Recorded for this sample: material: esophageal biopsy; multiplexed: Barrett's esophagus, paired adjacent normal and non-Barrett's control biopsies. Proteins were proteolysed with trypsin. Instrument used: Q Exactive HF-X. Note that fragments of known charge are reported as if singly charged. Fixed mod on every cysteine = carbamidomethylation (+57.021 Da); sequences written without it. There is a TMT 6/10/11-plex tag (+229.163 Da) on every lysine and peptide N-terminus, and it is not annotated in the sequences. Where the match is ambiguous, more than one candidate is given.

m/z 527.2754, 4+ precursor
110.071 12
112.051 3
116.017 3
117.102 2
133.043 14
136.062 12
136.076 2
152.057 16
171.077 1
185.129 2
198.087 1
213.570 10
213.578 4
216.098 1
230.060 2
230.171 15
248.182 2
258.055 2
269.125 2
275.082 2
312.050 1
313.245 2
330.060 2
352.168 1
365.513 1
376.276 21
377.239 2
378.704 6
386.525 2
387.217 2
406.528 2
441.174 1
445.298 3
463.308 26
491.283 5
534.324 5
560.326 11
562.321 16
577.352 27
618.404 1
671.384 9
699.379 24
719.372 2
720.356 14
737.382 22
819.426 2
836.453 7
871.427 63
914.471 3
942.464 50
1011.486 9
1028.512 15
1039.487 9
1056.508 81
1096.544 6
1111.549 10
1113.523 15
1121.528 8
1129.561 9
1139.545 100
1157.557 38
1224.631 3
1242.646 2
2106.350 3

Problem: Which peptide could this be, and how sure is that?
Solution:
  FNAHGDANTIVCNSK (99%)

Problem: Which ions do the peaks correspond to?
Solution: 1139.55: b9-H2O | 1056.51: b8 | 871.43: b6 | 942.46: b7 | 1157.56: b9 | 577.35: y3 | 463.31: y2 | 699.38: b4 | 737.38: y4 | 376.28: y1 | 562.32: b3 | 230.17: whole tag | 1028.51: a8 | 720.36: y4-NH3 | 133.04: immonium C(cam) | 110.07: immonium H | 560.33: y3-NH3 | 1039.49: b8-NH3 | 671.38: a4 | 1129.56: a9 | 836.45: y5 | 378.70: b5^2+ | 491.28: b2 | 534.32: a3 | 914.47: a7 | 445.30: y2-H2O | 275.08: int CN | 719.37: y4-H2O | 819.43: y5-NH3 | 377.24: b1 | 198.09: int NT-H2O | 216.10: int NT